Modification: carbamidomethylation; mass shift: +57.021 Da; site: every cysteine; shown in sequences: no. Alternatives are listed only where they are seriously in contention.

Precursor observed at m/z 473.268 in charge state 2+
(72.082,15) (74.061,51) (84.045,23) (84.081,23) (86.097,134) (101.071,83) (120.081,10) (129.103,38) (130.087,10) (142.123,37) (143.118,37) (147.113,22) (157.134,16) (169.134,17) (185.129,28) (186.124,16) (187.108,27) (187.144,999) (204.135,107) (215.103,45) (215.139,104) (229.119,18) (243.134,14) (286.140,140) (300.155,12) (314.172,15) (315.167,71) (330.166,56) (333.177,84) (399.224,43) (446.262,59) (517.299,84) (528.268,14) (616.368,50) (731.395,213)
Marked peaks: 147.113 is y1, 204.135 is y2, 333.177 is y3, 446.262 is y4, 517.299 is y5, 616.368 is y6, 731.395 is y7, 215.139 is b2, 330.166 is b3, 129.103 is y1-H2O, 130.087 is y1-NH3, 186.124 is y2-H2O, 187.108 is y2-NH3, 315.167 is y3-H2O, 74.061 is a1, 187.144 is a2, 157.134 is AL-CO internal, 185.129 is AL internal, 215.103 is DV internal, 229.119 is ID internal, 243.134 is LE internal, 286.140 is DVA internal, 300.155 is LEG internal, 314.172 is ALE internal, 399.224 is IDVA internal, 72.082 is immonium V, 84.045 is immonium E-H2O, 84.081 is immonium K-NH3, 86.097 is immonium L/I
Best match: TIDVALEGK (confidence 0.99)
Chemical formula: C41H72N10O15
Theoretical neutral mass: 944.5179 Da
Explained intensity: 93%
Bond coverage: 7 of 8
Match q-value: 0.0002
Order not shown by the fragments: T1-I2

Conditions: This sample is of Segatella baroniae B14 origin. Sample details: strain: B14; material: cells; medium: M2-B. enzyme=trypsin. Precursors were fragmented using HCD; instrument: Q Exactive HF.